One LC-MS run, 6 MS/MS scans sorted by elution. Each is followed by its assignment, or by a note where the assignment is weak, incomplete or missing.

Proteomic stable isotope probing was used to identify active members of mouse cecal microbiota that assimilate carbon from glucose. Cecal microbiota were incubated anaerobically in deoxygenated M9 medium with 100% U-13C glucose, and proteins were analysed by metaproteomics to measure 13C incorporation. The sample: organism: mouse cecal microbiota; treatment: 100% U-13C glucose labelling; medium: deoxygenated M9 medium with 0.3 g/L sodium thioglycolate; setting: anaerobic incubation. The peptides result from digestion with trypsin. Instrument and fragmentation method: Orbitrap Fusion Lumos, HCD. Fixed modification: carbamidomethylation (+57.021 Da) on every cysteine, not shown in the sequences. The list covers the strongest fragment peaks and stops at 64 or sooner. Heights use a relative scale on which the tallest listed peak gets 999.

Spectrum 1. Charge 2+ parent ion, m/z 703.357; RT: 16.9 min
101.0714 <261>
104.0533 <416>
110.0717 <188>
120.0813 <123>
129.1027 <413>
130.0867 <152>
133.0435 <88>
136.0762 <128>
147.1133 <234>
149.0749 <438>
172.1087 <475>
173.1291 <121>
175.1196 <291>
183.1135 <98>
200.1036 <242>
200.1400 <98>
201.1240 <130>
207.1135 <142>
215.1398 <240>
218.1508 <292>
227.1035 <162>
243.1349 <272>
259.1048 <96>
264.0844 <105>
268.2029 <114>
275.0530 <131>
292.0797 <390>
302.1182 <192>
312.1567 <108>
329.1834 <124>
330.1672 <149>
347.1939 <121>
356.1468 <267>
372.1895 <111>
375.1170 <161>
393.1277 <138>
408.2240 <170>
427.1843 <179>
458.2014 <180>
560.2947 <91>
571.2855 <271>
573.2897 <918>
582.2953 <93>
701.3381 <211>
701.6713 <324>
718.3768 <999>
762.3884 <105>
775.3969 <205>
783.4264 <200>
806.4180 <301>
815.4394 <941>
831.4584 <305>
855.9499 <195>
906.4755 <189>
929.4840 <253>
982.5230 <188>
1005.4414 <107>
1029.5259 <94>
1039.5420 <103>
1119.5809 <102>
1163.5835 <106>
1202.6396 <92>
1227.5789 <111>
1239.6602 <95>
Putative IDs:
#1 LESFNPGGSVKDR (confidence 75%)
#2 IESFNPGGSVKDR (confidence 25%)
Mass alone cannot separate the I and L versions.
Observed mass: 1404.699 Da
Annotation (first sequence): y8 (815.44) | y11-H2O 2+ (573.29) | y1 (175.12) | b2 (243.13) | y9 (929.48) | a2 (215.14) | y8 2+ (408.22) | b3 (330.17) | Imm-F (120.08) | b3-H2O (312.16) | y11 (1163.58) | y11 2+ (582.30)

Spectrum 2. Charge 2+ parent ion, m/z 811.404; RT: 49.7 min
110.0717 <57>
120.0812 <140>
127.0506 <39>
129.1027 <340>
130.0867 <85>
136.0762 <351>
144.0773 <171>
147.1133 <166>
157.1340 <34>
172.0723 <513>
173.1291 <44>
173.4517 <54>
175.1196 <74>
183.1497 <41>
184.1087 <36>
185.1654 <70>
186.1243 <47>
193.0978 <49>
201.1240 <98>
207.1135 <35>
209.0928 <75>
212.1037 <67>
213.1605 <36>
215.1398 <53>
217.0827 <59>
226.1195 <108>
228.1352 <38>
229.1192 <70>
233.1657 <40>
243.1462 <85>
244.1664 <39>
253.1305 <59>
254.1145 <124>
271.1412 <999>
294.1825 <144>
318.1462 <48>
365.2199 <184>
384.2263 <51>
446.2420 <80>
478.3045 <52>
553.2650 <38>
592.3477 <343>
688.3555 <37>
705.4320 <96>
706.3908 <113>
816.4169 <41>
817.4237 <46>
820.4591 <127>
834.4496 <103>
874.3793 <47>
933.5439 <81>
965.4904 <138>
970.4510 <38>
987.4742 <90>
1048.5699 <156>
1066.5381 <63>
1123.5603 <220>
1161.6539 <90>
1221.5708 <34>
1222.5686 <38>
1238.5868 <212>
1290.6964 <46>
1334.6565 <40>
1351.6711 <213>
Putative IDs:
#1 NGVLDGTMQNNIAFK (confidence 99%)
Mods: none
Share of listed intensity explained: 69%
Backbone bonds with an ion: 13 of 14
Observed mass: 1620.793 Da
Annotation: b3 (271.14) | b2 (172.07) | y5 (592.35) | y1-H2O (129.10) | y10 (1123.56) | y12 (1351.67) | y11 (1238.59) | y3 (365.22) | a2 (144.08) | y1 (147.11) | y2 (294.18) | Imm-F (120.08) | y8 (965.49) | b3-NH3 (254.11) | y6 (706.39) | y7 (834.45) | internal-LD-CO (201.12) | a3 (243.15) | y1-NH3 (130.09) | internal-NIAF (446.24) | internal-VL-CO (185.17) | internal-LD (229.12) | y9 (1066.54) | b3-H2O (253.13) | y4 (478.30) | b4 (384.23) | y7-NH3 (817.42) | y12-NH3 (1334.66) | internal-NI (228.14) | y11-NH3 isotope (1222.57) | internal-VL (213.16) | y11-NH3 (1221.57)

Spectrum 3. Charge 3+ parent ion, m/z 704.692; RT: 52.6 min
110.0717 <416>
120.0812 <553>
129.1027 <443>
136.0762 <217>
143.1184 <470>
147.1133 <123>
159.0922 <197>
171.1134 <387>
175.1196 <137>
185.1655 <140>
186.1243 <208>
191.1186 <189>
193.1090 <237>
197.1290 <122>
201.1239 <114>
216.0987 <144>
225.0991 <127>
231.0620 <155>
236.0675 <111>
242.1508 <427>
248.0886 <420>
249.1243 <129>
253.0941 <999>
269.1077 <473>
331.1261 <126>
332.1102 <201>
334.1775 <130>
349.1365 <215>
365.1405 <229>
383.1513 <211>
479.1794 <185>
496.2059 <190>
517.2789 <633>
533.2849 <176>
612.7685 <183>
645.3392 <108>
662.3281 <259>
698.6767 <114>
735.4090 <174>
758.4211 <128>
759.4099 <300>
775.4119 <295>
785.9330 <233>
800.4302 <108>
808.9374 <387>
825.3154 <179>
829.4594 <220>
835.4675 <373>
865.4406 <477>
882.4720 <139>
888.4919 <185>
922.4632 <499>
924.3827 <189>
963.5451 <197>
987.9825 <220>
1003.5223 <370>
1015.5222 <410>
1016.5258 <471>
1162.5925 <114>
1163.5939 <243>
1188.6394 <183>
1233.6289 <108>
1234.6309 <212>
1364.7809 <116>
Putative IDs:
#1 DHPIKIDVKDDQLVFTND (confidence 90%)
Mods: none
Share of listed intensity explained: 28%
Backbone bonds with an ion: 5 of 17
Observed mass: 2111.054 Da
Annotation: b2 (253.09) | Imm-F (120.08) | y2 (248.09) | Imm-H (110.07) | b14 2+ (808.94) | b13 2+ (759.41) | y3 (349.14) | y3-NH3 (332.11) | y4 (496.21) | y4-NH3 (479.18) | y2-NH3 (231.06) | b15 2+ (882.47) | a2 (225.10) | y3-H2O (331.13) | b14-NH3 2+ (800.43)
Likely interfering peptide: HMNPCGAGVGKDLLEAWTR, charge 3, m/z 704.68; its peaks: y1 (175.12) | b2 (269.11) | b3 (383.15) | y4 (533.28) | y5 (662.33) | y6 (775.41) | b8 (825.32) | y7 (888.49) | b9 (924.38) | y8 (1003.52) | y10 (1188.64)

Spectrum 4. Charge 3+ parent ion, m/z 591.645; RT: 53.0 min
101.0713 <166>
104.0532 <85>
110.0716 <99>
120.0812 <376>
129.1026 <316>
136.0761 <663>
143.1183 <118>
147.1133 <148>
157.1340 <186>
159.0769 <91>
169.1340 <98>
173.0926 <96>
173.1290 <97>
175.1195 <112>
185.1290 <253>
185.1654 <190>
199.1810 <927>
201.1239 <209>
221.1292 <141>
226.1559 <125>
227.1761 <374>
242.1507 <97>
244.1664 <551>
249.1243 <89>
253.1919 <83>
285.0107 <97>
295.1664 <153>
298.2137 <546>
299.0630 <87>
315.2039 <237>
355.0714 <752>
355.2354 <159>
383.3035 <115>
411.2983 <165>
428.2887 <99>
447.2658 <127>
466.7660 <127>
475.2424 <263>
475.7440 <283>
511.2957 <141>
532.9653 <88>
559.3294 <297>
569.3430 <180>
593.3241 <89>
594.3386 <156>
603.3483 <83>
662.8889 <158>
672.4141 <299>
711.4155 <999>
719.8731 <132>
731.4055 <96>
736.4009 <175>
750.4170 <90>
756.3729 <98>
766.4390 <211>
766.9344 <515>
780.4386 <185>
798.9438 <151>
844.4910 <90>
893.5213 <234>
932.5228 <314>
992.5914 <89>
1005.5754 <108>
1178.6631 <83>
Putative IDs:
#1 TFVTQTYPVVNVGGYK (confidence 90%)
Mods: none
Share of listed intensity explained: 18%
Backbone bonds with an ion: 4 of 15
Observed mass: 1771.913 Da
Annotation: Imm-Y (136.08) | Imm-F (120.08) | y1-H2O (129.10) | y9 (932.52) | y7 (736.40) | Imm-Q (101.07) | y1 (147.11) | a2 (221.13) | y9 2+ (466.77) | b2 (249.12)

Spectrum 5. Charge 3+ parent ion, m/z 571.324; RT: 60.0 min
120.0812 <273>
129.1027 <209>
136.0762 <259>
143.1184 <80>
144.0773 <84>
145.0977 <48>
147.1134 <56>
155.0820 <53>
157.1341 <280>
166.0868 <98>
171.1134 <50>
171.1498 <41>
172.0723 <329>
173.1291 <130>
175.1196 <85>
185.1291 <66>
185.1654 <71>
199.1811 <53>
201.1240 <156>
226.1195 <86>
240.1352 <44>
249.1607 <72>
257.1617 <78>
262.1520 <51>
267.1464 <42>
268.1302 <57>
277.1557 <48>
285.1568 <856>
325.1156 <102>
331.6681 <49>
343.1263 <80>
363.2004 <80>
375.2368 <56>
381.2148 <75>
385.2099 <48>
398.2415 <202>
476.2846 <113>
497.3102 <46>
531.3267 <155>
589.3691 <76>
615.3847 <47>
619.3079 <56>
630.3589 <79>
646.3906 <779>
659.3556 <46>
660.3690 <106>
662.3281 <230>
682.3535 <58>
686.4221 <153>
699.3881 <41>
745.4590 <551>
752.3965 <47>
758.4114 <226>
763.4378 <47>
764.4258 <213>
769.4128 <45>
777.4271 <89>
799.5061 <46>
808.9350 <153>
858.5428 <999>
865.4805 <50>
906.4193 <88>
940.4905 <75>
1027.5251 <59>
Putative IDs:
#1 AIPLKLDSDVEGVLSR (confidence 90%)
Mods: none
Share of listed intensity explained: 12%
Backbone bonds with an ion: 7 of 15
Observed mass: 1710.950 Da
Annotation: a2 (157.13) | y14 2+ (764.43) | y5 (531.33) | y6 (660.37) | y1 (175.12) | y5-H2O 2+ (257.16) | b2 (185.13) | y3 (375.24) | y2 (262.15) | y12 2+ (659.36)

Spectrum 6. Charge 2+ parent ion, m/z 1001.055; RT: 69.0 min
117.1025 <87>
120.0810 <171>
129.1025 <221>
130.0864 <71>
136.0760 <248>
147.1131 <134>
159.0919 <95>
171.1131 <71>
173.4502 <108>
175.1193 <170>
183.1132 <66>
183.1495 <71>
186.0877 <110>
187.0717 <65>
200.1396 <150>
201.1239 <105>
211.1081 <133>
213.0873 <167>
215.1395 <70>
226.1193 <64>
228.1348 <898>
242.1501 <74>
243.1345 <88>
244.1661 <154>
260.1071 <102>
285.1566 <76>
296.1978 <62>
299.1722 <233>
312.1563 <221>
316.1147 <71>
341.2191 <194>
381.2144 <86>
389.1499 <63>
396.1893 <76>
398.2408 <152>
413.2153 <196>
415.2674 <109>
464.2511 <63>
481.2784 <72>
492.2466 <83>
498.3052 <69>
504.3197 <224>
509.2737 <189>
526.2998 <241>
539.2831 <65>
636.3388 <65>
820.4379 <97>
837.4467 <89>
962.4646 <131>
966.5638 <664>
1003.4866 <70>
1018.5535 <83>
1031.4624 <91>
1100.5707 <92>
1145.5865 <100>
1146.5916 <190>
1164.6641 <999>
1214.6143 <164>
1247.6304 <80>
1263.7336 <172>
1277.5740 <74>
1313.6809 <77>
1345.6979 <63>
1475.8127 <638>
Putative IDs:
#1 LNIGQPDVPTPPQALEALK (confidence 90%)
Mods: none
Share of listed intensity explained: 64%
Backbone bonds with an ion: 8 of 18
Observed mass: 2000.095 Da
Annotation: y11 (1164.66) | b2 (228.13) | y9 (966.56) | y14 (1475.81) | b5 (526.30) | internal-IGQ (299.17) | internal-PDV (312.16) | y1-H2O (129.10) | internal-NIGQ (413.22) | b3 (341.22) | b5-NH3 (509.27) | y12 (1263.73) | internal-PD (213.09) | b4 (398.24) | a2 (200.14) | y1 (147.11) | b2-NH3 (211.11) | internal-GQ (186.09) | b8 (837.45) | internal-LE (243.13) | b4-NH3 (381.21) | internal-NIG (285.16) | internal-IG (171.11) | y1-NH3 (130.09) | internal-LE-CO (215.14) | a5 (498.31) | internal-PQALE (539.28) | internal-PPQALE (636.34) | internal-QP (226.12)